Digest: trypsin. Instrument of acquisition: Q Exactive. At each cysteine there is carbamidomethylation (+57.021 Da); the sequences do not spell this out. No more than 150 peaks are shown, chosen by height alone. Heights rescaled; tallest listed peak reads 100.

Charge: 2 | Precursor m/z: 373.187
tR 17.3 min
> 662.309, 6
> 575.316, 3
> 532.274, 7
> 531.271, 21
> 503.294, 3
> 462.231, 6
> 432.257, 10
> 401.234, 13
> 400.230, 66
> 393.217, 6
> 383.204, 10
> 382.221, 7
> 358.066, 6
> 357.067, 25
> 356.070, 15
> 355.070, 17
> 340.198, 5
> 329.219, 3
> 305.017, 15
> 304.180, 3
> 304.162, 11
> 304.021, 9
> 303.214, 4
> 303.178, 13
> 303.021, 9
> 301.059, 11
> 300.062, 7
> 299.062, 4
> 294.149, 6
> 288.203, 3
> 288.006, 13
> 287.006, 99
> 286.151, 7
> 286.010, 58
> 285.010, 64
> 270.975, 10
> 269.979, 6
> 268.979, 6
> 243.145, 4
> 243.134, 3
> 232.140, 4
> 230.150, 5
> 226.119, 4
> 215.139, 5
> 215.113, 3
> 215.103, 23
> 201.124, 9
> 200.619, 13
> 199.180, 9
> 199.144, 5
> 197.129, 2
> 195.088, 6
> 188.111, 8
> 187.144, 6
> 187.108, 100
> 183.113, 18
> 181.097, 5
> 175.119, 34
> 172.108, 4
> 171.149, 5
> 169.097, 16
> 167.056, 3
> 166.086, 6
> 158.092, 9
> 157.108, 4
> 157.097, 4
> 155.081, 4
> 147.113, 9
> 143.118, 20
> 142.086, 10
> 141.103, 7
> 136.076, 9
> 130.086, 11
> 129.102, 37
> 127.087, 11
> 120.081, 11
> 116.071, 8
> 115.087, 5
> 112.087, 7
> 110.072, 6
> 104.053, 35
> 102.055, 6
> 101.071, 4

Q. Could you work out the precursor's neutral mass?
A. 744.359 Da, from (m/z − 1.00728) × 2.

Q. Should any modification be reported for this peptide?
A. Modifications to report: none.

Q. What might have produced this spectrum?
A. DVMPAGR (prob. 0.98)

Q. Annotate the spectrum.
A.
Imm-M: 104.053
Imm-R-NH3: 112.087
y1-H2O: 157.108
y1-NH3: 158.092
y1: 175.119
a2: 187.108
a2 isotope: 188.111
y4++: 200.619
b2: 215.103
y2-NH3: 215.113
int(PAG): 226.119
y2: 232.140
y3-NH3: 286.151
y3: 303.178
y4-H2O: 382.221
y4-NH3: 383.204
y4: 400.230
y4 isotope: 401.234
y5: 531.271
y5 isotope: 532.274

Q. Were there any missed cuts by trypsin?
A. No missed cleavages.

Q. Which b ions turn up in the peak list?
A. b2.

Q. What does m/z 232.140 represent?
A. m/z 232.140 is labelled y2, which refers to the last 2 residues (GR), charge 1+.

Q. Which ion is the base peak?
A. The peak at m/z 187.108 is the ion a2, which here means the first 2 residues (DV), charge 1+, minus CO.